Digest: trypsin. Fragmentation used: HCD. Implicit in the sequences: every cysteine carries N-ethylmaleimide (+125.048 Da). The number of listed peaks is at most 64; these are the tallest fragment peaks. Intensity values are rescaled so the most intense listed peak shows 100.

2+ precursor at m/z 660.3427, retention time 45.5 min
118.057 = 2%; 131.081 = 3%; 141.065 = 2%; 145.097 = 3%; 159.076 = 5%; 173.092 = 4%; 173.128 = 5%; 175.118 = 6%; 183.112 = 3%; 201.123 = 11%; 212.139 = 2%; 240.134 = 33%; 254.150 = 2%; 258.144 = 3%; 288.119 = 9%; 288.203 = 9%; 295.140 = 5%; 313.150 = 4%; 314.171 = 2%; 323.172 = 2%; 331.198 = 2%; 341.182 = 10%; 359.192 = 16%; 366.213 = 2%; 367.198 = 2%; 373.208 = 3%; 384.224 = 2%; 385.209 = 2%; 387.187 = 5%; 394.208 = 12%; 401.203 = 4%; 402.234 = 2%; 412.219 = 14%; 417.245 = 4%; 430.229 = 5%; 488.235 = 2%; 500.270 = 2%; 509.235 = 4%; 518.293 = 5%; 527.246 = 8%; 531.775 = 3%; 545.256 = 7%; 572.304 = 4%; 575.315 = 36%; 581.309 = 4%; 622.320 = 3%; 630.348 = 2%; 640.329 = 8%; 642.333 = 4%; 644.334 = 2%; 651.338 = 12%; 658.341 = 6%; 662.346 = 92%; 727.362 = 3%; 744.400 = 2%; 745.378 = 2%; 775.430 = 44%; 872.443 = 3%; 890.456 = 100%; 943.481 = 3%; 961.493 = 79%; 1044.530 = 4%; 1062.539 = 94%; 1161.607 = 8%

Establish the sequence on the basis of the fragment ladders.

In neutral form, the 2+ precursor at m/z 660.3427 has a mass of 1318.671 Da.

y series, C-terminal end first, starting from the mass of water plus a proton (19.018):
y1 175.118: +156.100 = R
y2 288.203: +113.085 = L/I
y3 417.245: +129.042 = E
y4 518.293: +101.048 = T
y5 575.315: +57.022 = G
y6 662.346: +87.031 = S
y7 775.430: +113.084 = L/I
y8 890.456: +115.026 = D
y9 961.493: +71.037 = A
y10 1062.539: +101.046 = T
y11 1161.607: +99.068 = V
Whole peptide (MH+) minus the last y ion: 158.07 = a gap that could be A + S, or G + T

With a proton (1.007) as the starting point, the b ladder from the N-terminus reads:
b2 159.076: +158.069 = a gap that could be A + S, or G + T
b3 258.144: +99.068 = V
b4 359.192: +101.048 = T
b5 430.229: +71.037 = A
b6 545.256: +115.027 = D
b7 658.341: +113.085 = L/I
b8 745.378: +87.037 = S

So far the sequence reads <158.069>VTADLSGTELR, with masses in place of the unread parts. I and L are not distinguished.

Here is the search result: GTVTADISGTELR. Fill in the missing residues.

158.069 = GT (calculated 158.069)
Calculated mass 1318.673 Da; observed 1318.671 Da.

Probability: 99%
Peak annotations: 175.12 y1; 288.20 y2; 417.25 y3; 518.29 y4; 575.32 y5; 662.35 y6; 775.43 y7; 890.46 y8; 961.49 y9; 1062.54 y10; 531.78 y10^2; 1161.61 y11; 581.31 y11^2; 159.08 b2; 258.14 b3; 359.19 b4; 430.23 b5; 545.26 b6; 658.34 b7; 745.38 b8; 644.33 y6-H2O; 872.44 y8-H2O; 943.48 y9-H2O; 1044.53 y10-H2O; 572.30 y11-H2O^2; 141.07 b2-H2O; 240.13 b3-H2O; 341.18 b4-H2O; 412.22 b5-H2O; 527.25 b6-H2O; 640.33 b7-H2O; 727.36 b8-H2O; 131.08 a2; 331.20 a4; 402.23 a5; 630.35 a7; 651.34 precursor-H2O^2; 145.10 internal TA-CO; 173.09 internal TA; 173.13 internal TV-CO; 183.11 internal TV-H2O; 201.12 internal TV; 288.12 internal TAD; 373.21 internal TVTA; 387.19 internal VTAD; 401.20 internal TADI